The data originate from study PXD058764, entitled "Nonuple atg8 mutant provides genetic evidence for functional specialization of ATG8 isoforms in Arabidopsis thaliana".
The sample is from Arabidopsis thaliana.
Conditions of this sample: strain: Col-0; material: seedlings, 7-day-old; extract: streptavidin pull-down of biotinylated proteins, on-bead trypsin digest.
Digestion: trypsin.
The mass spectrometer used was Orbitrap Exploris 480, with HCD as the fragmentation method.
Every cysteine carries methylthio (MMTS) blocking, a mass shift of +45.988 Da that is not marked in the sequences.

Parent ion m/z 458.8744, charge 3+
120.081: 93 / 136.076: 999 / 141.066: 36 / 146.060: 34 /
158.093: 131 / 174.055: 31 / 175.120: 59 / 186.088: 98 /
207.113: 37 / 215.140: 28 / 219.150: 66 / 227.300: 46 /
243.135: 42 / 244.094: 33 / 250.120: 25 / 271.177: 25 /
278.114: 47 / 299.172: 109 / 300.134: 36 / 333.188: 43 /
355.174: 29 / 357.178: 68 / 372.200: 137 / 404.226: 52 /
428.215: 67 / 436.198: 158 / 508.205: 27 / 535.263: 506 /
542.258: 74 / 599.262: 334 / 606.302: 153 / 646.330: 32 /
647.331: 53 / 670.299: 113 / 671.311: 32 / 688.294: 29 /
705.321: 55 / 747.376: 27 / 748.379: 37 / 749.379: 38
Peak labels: {"175.120": "y(1) +R", "436.198": "y(3) +NM(+15.99)", "599.262": "y(4) +Y", "300.134": "y(4)++", "670.299": "y(5) +A", "186.088": "b(2) +NA", "299.172": "b(3) +L", "428.215": "b(4) +E", "542.258": "b(5) +N", "705.321": "b(6) +Y", "372.200": "y(3)-CH4SO", "535.263": "y(4)-CH4SO", "606.302": "y(5)-CH4SO", "688.294": "b(6)-NH3", "158.093": "a(2)", "271.177": "a(3)", "215.140": "int. LE-CO", "243.135": "int. LE", "244.094": "int. EN", "250.120": "int. NY-CO", "278.114": "int. NY", "357.178": "int. LEN", "136.076": "immonium Y"}
Peptide call: NALENYAYNM(+15.99)R
P(correct): 99%
Modifications: oxidation on M10
Elemental formula: C58H87N17O20S
Monoisotopic mass: 1373.6034 Da
Precursor error: -1.5 ppm
Matched intensity: 82%
Bond coverage: 8 of 10
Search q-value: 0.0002
Residues the ladder does not order: N1-A2, N9-M10